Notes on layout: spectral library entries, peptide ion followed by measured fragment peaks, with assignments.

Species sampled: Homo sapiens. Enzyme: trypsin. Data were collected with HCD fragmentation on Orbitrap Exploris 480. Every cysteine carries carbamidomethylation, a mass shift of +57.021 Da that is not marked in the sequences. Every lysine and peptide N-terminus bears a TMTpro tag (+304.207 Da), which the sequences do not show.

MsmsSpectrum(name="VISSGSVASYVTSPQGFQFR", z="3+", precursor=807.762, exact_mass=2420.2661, mz=[110.071, 112.075, 115.086, 120.080, 136.075, 138.055, 159.076, 159.091, 175.118, 201.123, 204.086, 223.107, 226.118, 230.170, 233.180, 235.144, 240.133, 251.102, 283.140, 304.128, 305.214, 323.224, 328.208, 365.723, 376.287, 388.287, 400.235, 404.247, 404.281, 409.240, 418.245, 418.298, 440.225, 440.282, 444.776, 451.319, 458.773, 467.779, 517.366, 548.371, 562.350, 564.403, 604.398, 654.335, 691.429, 748.452, 765.367, 782.394, 817.472, 835.482, 862.420, 879.445, 916.542, 934.551, 966.478, 1005.589, 1067.525, 1074.610, 1092.618, 1133.142, 1166.592, 1329.653, 1416.692, 1487.721], intensity=[154, 66, 89, 445, 999, 80, 72, 137, 298, 115, 66, 124, 102, 223, 114, 113, 60, 64, 67, 65, 350, 334, 61, 73, 63, 122, 75, 64, 328, 276, 189, 96, 89, 83, 73, 524, 192, 78, 281, 64, 88, 102, 174, 169, 100, 207, 62, 99, 581, 713, 93, 869, 57, 223, 484, 166, 919, 397, 161, 98, 318, 107, 171, 86], annotation=["", "", "", "imm F", "imm Y", "", "internal AS", "", "y1+", "internal IS", "", "internal SY-CO", "internal PQ", "", "", "", "", "internal SY", "internal PQG", "", "cleaved tag", "", "", "", "a1+", "", "", "", "b1+", "", "", "", "y7++", "", "", "", "", "", "b2+", "", "", "", "b3+", "y5+", "b4+", "b5+", "y6-NH3+", "y6+", "b6-H2O+", "b6+", "y7-NH3+", "y7+", "b7-H2O+", "b7+", "y8+", "b8+", "y9+", "b9-H2O+", "b9+", "", "y10+", "y11+", "y12+", "y13+"])
Match probability: 0.99

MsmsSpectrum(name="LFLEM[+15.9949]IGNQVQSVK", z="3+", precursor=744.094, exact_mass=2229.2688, mz=[110.071, 120.080, 159.091, 172.071, 183.112, 198.087, 200.139, 213.086, 226.082, 228.134, 230.170, 243.108, 259.074, 277.085, 285.154, 300.129, 305.214, 323.224, 337.150, 339.729, 374.237, 388.287, 390.169, 396.187, 404.249, 404.282, 418.298, 433.272, 450.315, 451.319, 475.318, 477.767, 488.312, 516.333, 550.387, 562.350, 564.403, 565.365, 637.354, 637.419, 643.359, 650.454, 651.871, 675.358, 678.449, 683.870, 747.467, 748.450, 765.477, 779.497, 806.491, 807.491, 864.545, 890.528, 906.013, 936.511, 953.527, 954.527, 1003.613, 1067.611, 1124.632, 1174.680, 1238.675, 1366.735], intensity=[48, 141, 58, 64, 49, 50, 77, 48, 59, 79, 155, 102, 60, 180, 63, 92, 162, 170, 65, 54, 84, 77, 79, 49, 94, 80, 290, 50, 51, 999, 49, 239, 50, 57, 344, 53, 64, 473, 46, 656, 51, 48, 132, 49, 516, 277, 130, 273, 594, 46, 57, 836, 233, 243, 54, 89, 56, 843, 76, 171, 97, 50, 91, 46], annotation=["", "imm F", "", "internal GN", "", "", "internal QV-CO", "", "", "internal QV", "", "internal NQ", "internal EM[+15.9949]-H2O", "internal EM[+15.9949]", "internal IGN", "internal GNQ", "cleaved tag", "", "", "", "y4-H2O++", "", "internal LEM[+15.9949]", "", "", "", "b1+", "", "", "y1+", "", "", "", "", "y2+", "", "", "b2+", "", "y3+", "", "a3+", "", "", "b3+", "", "y4-H2O+", "y4-NH3+", "y4+", "a4+", "", "b4+", "y5+", "b5-CH4SO+", "", "b5-H2O+", "", "b5+", "b6-CH4SO+", "b6+", "b7+", "b8-CH4SO+", "b8+", "b9+"])
Match probability: 0.99

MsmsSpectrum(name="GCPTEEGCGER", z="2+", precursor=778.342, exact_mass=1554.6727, mz=[112.087, 154.951, 155.062, 155.619, 155.731, 158.092, 175.119, 230.170, 232.176, 233.180, 269.124, 288.202, 305.214, 326.145, 344.156, 347.101, 351.682, 361.182, 362.235, 457.191, 494.271, 504.186, 521.212, 522.265, 561.207, 578.234, 707.276, 720.366, 732.838, 756.330, 769.336, 836.319, 849.407, 937.366, 950.451, 974.385, 978.450, 1017.391, 1034.419, 1035.405, 1194.449, 1195.490, 1251.470, 1304.529, 1308.488, 1309.544, 1323.505, 1326.517, 1351.520, 1353.528, 1356.537, 1377.518, 1380.528, 1381.539, 1383.537, 1394.542, 1395.542, 1398.552, 1399.556, 1400.561, 1423.538, 1424.537, 1427.554, 1429.556], intensity=[28, 23, 40, 45, 26, 49, 276, 97, 23, 47, 21, 52, 41, 28, 45, 25, 22, 41, 94, 28, 104, 27, 21, 204, 41, 314, 222, 61, 31, 25, 48, 53, 139, 28, 30, 24, 104, 51, 295, 53, 78, 22, 87, 24, 24, 23, 52, 100, 22, 24, 23, 122, 73, 96, 148, 472, 915, 445, 483, 999, 49, 55, 34, 47], annotation=["imm R-NH3", "", "", "", "", "y1-NH3+", "y1+", "", "", "", "", "", "cleaved tag", "", "y3-NH3+", "internal EGC", "", "y3+", "b1+", "internal PTEE", "a2+", "y4-NH3+", "y4+", "b2+", "y5-NH3+", "y5+", "y6+", "b4+", "", "", "parent-H2O++", "y7+", "b5+", "y8+", "a6+", "", "b6+", "y9-NH3+", "y9+", "", "y10+", "", "", "", "", "", "", "", "", "", "", "", "", "", "", "", "", "", "", "", "", "", "", ""])
Match probability: 0.99

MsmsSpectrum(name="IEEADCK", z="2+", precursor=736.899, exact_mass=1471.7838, mz=[110.071, 115.086, 120.081, 136.075, 143.081, 155.081, 167.082, 169.097, 171.076, 175.119, 179.170, 183.076, 212.103, 216.637, 226.119, 230.170, 233.180, 255.144, 272.171, 305.214, 323.225, 339.164, 361.182, 362.235, 388.288, 390.303, 404.281, 418.297, 433.271, 451.319, 477.262, 491.277, 493.240, 508.341, 547.341, 596.348, 611.349, 624.313, 659.860, 661.347, 664.441, 676.383, 692.426, 708.375, 710.394, 726.376, 747.419, 797.414, 862.446, 1026.535, 1055.497, 1148.642, 1168.583, 1204.668, 1205.659, 1243.622, 1294.625, 1295.632, 1311.655, 1312.649, 1315.665, 1316.662, 1317.671, 1318.701], intensity=[583, 130, 460, 129, 165, 432, 186, 152, 412, 854, 145, 133, 191, 134, 124, 853, 292, 158, 175, 753, 271, 122, 142, 244, 304, 257, 225, 450, 126, 697, 132, 139, 136, 141, 235, 157, 999, 122, 186, 161, 124, 334, 157, 160, 214, 392, 248, 274, 686, 147, 279, 155, 190, 127, 302, 194, 133, 180, 605, 814, 549, 620, 978, 929], annotation=["", "", "", "", "", "", "", "", "", "", "", "", "", "", "", "", "", "", "", "cleaved tag", "", "", "", "", "", "a1+", "", "b1+", "", "y1+", "", "", "", "", "b2+", "", "y2+", "", "", "", "", "b3+", "", "", "", "y3+", "b4+", "y4+", "b5+", "", "y6+", "", "", "", "", "", "", "", "", "", "", "", "", ""])
Match probability: 0.99

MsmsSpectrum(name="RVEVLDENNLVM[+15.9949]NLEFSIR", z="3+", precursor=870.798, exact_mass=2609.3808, mz=[110.071, 112.075, 120.080, 136.075, 138.055, 159.091, 173.128, 175.118, 201.123, 204.086, 228.134, 230.170, 233.180, 277.223, 305.214, 323.224, 345.216, 375.234, 388.288, 418.297, 437.295, 451.319, 461.304, 504.346, 508.806, 522.303, 522.356, 573.326, 630.348, 633.388, 651.345, 673.373, 678.856, 687.369, 721.401, 729.913, 735.399, 743.911, 747.416, 748.416, 764.430, 779.449, 793.445, 843.789, 849.468, 862.488, 878.472, 961.508, 966.516, 1016.604, 1025.505, 1060.575, 1070.563, 1095.563, 1124.574, 1173.661, 1193.129, 1193.630, 1196.138, 1259.687, 1373.726, 1401.745, 1458.819, 1530.786], intensity=[128, 69, 325, 168, 161, 88, 66, 267, 62, 69, 73, 200, 60, 72, 160, 424, 78, 77, 62, 89, 58, 370, 73, 62, 518, 177, 163, 89, 326, 71, 140, 206, 124, 999, 60, 151, 93, 326, 61, 71, 131, 58, 131, 135, 209, 57, 269, 616, 82, 118, 212, 374, 60, 74, 109, 90, 83, 139, 182, 78, 121, 60, 61, 59], annotation=["", "", "imm F", "", "", "", "internal SI-CO", "y1+", "internal SI", "", "internal NL", "", "", "", "cleaved tag", "", "b3++", "y3+", "", "", "", "", "", "", "b6++", "y4+", "", "b7++", "b8++", "", "y5+", "", "b9-NH3++", "b9++", "", "", "b10-NH3++", "b10++", "", "", "y6+", "", "b11++", "", "parent-CH4SO+++", "", "y7+", "y8-CH4SO+", "", "b6+", "y8+", "y9-CH4SO+", "", "", "y9+", "y10-CH4SO+", "", "", "", "b8+", "b9+", "y12-CH4SO+", "", "y13-CH4SO+"])
Match probability: 0.99

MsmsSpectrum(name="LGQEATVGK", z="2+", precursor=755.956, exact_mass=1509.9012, mz=[136.076, 155.081, 167.081, 171.076, 173.149, 175.119, 183.149, 224.103, 230.170, 232.176, 233.180, 305.214, 323.224, 362.236, 388.287, 390.303, 418.298, 451.319, 475.319, 508.340, 530.361, 558.355, 575.383, 596.314, 603.378, 607.408, 615.377, 704.424, 708.456, 723.908, 732.418, 746.951, 779.493, 803.457, 806.450, 856.481, 860.476, 863.471, 886.497, 890.525, 904.504, 908.534, 975.582, 976.518, 985.560, 1003.571, 1034.550, 1036.592, 1060.592, 1078.603, 1090.561, 1093.614, 1206.700, 1278.736, 1281.737, 1332.747, 1335.663, 1336.775, 1338.766, 1349.774, 1350.771, 1353.780, 1354.785, 1355.789], intensity=[70, 130, 83, 99, 82, 219, 101, 210, 827, 123, 275, 624, 134, 298, 145, 380, 830, 341, 255, 994, 144, 379, 93, 330, 420, 468, 452, 138, 452, 95, 667, 162, 451, 547, 163, 131, 128, 124, 250, 75, 615, 217, 70, 166, 385, 449, 99, 136, 192, 75, 75, 681, 228, 89, 251, 128, 270, 107, 167, 462, 841, 646, 856, 999], annotation=["", "", "", "", "", "", "", "", "", "", "", "cleaved tag", "", "", "", "a1+", "b1+", "y1+", "b2+", "y2+", "", "", "a3+", "", "b3+", "y3+", "", "a4+", "y4+", "", "b4+", "parent-H2O++", "y5+", "b5+", "", "", "", "", "b6-H2O+", "y6-H2O+", "b6+", "y6+", "a7+", "", "b7-H2O+", "b7+", "", "y7+", "b8+", "", "", "y8+", "", "", "", "", "", "", "", "", "", "", "", ""])
Match probability: 0.99